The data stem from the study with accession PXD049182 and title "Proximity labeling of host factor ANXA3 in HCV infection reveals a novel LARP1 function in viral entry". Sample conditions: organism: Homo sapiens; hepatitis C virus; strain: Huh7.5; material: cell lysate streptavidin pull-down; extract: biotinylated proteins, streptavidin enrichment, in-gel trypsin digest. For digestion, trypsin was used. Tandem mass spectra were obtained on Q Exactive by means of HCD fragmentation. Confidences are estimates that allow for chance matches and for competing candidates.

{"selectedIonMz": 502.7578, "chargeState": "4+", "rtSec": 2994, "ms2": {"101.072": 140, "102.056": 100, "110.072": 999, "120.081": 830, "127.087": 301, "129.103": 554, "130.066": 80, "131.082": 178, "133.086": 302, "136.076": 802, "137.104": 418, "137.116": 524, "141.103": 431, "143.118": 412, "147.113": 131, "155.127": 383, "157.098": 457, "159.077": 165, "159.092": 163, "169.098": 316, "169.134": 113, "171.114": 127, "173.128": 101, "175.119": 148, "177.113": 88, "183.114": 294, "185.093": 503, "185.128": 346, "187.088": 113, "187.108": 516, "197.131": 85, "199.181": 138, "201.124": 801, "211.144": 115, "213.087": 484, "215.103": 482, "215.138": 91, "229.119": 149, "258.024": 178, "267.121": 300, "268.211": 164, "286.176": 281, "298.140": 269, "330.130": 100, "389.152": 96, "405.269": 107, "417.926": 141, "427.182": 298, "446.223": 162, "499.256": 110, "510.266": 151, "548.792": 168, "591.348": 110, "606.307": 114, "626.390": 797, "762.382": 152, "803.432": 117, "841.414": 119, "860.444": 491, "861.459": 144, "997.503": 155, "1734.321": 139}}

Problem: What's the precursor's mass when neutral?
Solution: In daltons, 2007.002, from (m/z − 1.00728) × 4.

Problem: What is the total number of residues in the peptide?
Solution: It has 18 residues.

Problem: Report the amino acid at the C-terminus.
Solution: That is lysine (K).

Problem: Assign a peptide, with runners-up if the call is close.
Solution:
  VDISAPDVDVHGPDWHLK(+8.01) - 99%

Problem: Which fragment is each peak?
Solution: 155.127 -> y1, 268.211 -> y2, 405.269 -> y3, 591.348 -> y4, 803.432 -> y6, 860.444 -> y7, 997.503 -> y8, 499.256 -> y8²⁺, 548.792 -> y9²⁺, 606.307 -> y10²⁺, 215.103 -> b2, 137.116 -> y1-H2O, 187.108 -> a2, 330.130 -> internal DVD, 427.182 -> internal PDVD, 110.072 -> H immonium, 159.092 -> W immonium

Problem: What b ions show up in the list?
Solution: b2.